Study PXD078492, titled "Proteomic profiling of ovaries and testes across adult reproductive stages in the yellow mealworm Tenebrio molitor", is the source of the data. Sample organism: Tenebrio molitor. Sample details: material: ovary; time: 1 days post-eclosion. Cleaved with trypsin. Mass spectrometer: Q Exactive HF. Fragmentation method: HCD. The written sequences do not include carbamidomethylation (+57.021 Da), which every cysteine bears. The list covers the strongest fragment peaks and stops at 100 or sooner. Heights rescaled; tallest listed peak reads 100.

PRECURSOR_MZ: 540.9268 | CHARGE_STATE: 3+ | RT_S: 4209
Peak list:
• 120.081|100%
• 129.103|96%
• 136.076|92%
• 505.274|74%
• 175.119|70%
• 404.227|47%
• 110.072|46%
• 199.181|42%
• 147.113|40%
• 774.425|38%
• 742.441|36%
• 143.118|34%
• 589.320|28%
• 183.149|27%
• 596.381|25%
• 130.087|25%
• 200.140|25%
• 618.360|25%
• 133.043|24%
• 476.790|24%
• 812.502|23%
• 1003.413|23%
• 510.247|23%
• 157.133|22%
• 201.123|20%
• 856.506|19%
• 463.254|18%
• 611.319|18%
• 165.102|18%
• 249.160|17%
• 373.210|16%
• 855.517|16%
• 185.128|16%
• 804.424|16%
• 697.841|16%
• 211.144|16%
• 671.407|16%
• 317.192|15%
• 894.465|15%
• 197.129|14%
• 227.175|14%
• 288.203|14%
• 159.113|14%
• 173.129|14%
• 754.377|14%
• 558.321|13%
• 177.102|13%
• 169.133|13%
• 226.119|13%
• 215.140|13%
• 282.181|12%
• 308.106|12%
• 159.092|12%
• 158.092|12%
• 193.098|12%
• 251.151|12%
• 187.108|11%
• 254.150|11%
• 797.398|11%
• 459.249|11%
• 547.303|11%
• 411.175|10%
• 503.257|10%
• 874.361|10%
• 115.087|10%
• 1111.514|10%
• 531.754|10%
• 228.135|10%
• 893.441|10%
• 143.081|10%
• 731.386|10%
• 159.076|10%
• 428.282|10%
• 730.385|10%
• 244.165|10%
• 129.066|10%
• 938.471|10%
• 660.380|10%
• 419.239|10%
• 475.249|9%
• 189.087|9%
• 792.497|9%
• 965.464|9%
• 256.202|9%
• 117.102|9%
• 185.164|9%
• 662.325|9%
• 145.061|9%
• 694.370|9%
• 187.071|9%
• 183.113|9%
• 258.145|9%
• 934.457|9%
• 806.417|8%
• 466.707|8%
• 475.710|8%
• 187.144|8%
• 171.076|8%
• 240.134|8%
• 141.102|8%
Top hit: VCLHCFGELTSAAR
Confidence: high, 99%
PTMs: only the fixed ones; Elemental formula: C68H109N21O21S2; Theoretical neutral mass: 1619.7548 Da; Precursor mass error: +2.3 ppm; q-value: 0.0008; Protein: E3 ubiquitin-protein ligase Topors (GEV33_012156, A0A8J6HAS3); Precursor neutral mass: 1619.759 Da; Order not shown by the fragments: V1-H4, C5-F6
Explained peaks: {"110.072": "H immonium", "120.081": "F immonium", "133.043": "C(cam) immonium", "158.092": "y1-17", "175.119": "y1", "317.192": "y3", "373.210": "internal-LTSA", "404.227": "y4", "505.274": "y5", "510.247": "b4", "618.360": "y6", "730.385": "y7-17", "804.424": "y8", "874.361": "b7", "934.457": "y9-17", "1003.413": "b8", "1111.514": "y10"}